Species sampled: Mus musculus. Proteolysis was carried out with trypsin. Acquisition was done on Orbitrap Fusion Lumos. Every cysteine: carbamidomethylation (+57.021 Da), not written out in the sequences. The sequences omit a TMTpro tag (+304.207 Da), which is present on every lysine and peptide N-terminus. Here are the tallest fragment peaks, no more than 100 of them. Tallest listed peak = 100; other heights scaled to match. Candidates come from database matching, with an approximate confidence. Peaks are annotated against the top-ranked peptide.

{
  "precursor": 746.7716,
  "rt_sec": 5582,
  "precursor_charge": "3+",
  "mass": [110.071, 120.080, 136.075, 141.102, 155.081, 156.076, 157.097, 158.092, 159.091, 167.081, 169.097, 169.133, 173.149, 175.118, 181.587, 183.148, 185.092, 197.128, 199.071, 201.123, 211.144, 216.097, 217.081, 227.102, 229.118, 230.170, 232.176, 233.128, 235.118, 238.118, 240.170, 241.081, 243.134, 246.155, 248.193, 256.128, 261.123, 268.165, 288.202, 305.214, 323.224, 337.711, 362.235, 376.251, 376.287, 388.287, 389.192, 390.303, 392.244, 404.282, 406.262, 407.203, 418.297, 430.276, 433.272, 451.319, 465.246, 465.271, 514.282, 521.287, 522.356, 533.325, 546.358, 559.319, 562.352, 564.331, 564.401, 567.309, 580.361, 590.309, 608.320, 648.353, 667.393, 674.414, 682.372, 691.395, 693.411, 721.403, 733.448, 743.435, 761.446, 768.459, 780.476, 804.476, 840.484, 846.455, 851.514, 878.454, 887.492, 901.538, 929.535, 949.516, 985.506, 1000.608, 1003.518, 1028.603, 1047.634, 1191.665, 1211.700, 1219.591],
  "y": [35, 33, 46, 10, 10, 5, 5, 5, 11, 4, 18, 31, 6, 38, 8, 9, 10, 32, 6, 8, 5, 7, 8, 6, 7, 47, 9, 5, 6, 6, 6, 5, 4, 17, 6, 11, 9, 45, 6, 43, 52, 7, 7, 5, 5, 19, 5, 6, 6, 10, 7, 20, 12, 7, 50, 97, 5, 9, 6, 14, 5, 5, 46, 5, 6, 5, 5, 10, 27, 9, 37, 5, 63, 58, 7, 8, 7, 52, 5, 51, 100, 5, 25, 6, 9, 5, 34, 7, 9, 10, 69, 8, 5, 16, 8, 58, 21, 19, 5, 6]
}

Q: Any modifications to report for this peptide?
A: Negative.

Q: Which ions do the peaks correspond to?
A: Imm-Y (136.075) | PA-CO internal (141.102) | SP-CO internal (157.097) | SP-H2O internal (167.081) | PA internal (169.097) | PV-CO internal (169.133) | SP internal (185.092) | PV internal (197.128) | SE-H2O internal (199.071) | LS internal (201.123) | QS internal (216.097) | SE internal (217.081) | YP-CO internal (233.128) | SPA-H2O internal (238.118) | SPA internal (256.128) | YP internal (261.123) | PAV internal (268.165) | tag ion (305.214) | b1 (433.272) | y1 (451.319) | b2 (546.358) | y2-H2O (562.352) | y2 (580.361) | y3 (667.393) | b3 (674.414) | a4 (733.448) | b4-H2O (743.435) | b4 (761.446) | y4 (780.476) | b5-H2O (840.484) | y5 (851.514) | a6 (901.538) | b6 (929.535) | a7 (1000.608) | b7 (1028.603) | y7 (1047.634) | b8 (1191.665)

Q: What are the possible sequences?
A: QLQSPAVYPVALSEK, 99%

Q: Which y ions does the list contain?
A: y1, y2, y3, y4, y5 and y7.